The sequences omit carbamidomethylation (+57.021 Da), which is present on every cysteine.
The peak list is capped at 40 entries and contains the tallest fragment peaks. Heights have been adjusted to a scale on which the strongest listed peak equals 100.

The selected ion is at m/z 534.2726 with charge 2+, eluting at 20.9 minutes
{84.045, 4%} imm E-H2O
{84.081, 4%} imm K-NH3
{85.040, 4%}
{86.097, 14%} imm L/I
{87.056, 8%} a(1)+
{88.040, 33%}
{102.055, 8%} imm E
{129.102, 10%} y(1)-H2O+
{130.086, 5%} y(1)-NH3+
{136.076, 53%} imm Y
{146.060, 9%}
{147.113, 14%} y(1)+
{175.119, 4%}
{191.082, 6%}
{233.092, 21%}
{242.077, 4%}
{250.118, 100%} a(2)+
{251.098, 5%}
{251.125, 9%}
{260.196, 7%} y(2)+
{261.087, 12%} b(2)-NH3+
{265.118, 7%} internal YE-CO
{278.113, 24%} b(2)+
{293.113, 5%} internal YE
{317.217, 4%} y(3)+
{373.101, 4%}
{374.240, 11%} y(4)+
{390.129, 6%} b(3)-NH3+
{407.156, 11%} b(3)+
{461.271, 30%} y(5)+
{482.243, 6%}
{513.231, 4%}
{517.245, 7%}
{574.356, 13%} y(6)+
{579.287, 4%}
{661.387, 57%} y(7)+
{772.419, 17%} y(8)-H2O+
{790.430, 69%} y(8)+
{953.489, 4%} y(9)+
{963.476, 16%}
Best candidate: NYESISGGIK (very strong)
Modifications: none
Elemental formula: C46H74N12O17
Mass error: +1.1 ppm
Intensity explained: 79%
Cleavages seen: 9 of 9
Organism: Nezara viridula
Neutral mass: 1066.531 Da
Residues the ladder does not order: none

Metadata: Source species: Nezara viridula. The sample: material: salivary glands; sex and stage: mature female; extract: soluble protein extract, trypsin digest. The digestion used trypsin. What were the spectra measured on? Q Exactive Plus.